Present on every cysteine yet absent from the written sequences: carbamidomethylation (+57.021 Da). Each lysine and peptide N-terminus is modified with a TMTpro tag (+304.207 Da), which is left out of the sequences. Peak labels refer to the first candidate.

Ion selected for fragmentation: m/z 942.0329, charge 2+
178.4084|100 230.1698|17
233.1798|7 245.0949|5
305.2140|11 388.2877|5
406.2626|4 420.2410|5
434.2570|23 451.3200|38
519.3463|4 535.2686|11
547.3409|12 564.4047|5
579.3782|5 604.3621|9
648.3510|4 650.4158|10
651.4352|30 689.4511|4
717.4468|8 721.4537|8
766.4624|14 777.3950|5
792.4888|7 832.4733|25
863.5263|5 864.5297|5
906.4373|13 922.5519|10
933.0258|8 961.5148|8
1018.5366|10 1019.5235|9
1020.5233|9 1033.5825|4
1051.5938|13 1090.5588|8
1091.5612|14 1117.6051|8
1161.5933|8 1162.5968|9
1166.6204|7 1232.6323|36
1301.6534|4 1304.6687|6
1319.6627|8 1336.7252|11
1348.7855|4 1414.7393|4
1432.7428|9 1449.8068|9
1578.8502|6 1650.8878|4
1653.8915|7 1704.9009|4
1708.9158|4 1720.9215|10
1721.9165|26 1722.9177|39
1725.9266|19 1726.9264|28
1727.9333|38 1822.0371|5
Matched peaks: 451.3200 -> y1+ +K, 564.4047 -> y2+ +L, 651.4352 -> y3+ +S, 766.4624 -> y4+ +D, 922.5519 -> y6+ +GV, 1051.5938 -> y7+ +E, 1166.6204 -> y8+ +D, 1336.7252 -> y10+ +GL, 1449.8068 -> y11+ +L, 434.2570 -> b1+ +E, 547.3409 -> b2+ +L, 604.3621 -> b3+ +G, 717.4468 -> b4+ +L, 832.4733 -> b5+ +D, 961.5148 -> b6+ +E, 1018.5366 -> b7+ +G, 1117.6051 -> b8+ +V, 1232.6323 -> b9+ +D, 1319.6627 -> b10+ +S, 1432.7428 -> b11+ +L, 1033.5825 -> y7-H2O+, 1301.6534 -> b10-H2O+, 1414.7393 -> b11-H2O+, 406.2626 -> a1+, 519.3463 -> a2+, 689.4511 -> a4+, 933.0258 -> precursor-H2O++, 305.2140 -> whole tag
First choice: ELGLDEGVDSLK, 99%
Modified residues: only the fixed ones; Share of listed intensity explained: 42%; Cleavages seen: 11 of 11; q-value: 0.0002; From protein: DnaJ homolog subfamily C member 9 (DNAJC9, Q8WXX5); Protein's organism: Homo sapiens; Order not shown by the fragments: none

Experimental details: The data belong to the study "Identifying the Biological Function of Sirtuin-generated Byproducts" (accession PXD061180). The sample under study is from Homo sapiens. Proteolysis was carried out with trypsin. The mass spectrometer used was Orbitrap Fusion Lumos, with HCD as the fragmentation method.